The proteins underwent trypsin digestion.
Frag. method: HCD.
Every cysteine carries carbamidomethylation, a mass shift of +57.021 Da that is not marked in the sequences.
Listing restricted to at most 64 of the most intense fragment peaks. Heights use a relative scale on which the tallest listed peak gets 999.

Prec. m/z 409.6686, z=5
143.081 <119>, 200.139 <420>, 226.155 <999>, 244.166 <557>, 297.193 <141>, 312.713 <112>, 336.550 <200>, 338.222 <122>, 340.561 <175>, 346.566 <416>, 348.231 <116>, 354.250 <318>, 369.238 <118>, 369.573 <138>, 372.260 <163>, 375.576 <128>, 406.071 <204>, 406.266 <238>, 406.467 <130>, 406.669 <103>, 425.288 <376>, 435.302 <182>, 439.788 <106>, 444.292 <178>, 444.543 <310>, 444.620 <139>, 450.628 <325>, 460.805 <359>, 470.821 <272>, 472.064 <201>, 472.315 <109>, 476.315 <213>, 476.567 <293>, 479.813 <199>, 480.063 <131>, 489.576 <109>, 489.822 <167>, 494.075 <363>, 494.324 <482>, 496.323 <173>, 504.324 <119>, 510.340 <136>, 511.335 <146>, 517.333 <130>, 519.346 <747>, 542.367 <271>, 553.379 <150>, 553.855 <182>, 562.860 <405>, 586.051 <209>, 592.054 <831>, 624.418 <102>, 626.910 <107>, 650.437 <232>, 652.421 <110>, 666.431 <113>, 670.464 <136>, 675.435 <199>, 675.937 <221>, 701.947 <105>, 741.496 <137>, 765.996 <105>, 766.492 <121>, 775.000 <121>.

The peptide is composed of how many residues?
Residue count: 20.

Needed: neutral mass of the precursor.
Take the m/z, subtract 1.00728, multiply what remains by 5, and you get 2043.307 Da.

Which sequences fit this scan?
AAKPKKAPKSPAKAKAVKPK (almost certain)

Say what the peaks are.
y2: 244.166
y3: 372.260
y5: 542.367
y6: 670.464
y7: 741.496
y8++: 435.302
y9++: 470.821
y10++: 519.346
y10+++: 346.566
y11++: 562.860
y11+++: 375.576
y12++: 626.910
y13++: 675.435
y13+++: 450.628
y15++: 775.000
y17+++: 592.054
b2: 143.081
b5: 496.323
b6: 624.418
b6++: 312.713
b7++: 348.231
b9++: 460.805
b10++: 504.324
b10+++: 336.550
b13++: 652.421
y2-H2O: 226.155
y3-H2O: 354.250
y11-H2O++: 553.855
y13-H2O++: 666.431
y14-H2O++: 701.947
y15-H2O++: 765.996
y15-NH3++: 766.492
p-H2O^5: 406.071
p-NH3^5: 406.266
int(AK): 200.139
int(AKP): 297.193
int(AKPK): 425.288
int(PKKAPK): 650.437
p-NH3^5 isotope: 406.467
p-NH3^5 2nd isotope: 406.669
y13++ isotope: 675.937

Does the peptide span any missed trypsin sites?
Cleavage was missed after K5, K6, K9, K13 and K15, for a total of 5.

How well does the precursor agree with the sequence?
Theoretical m/z = 409.6682, thus error = +1.1 ppm.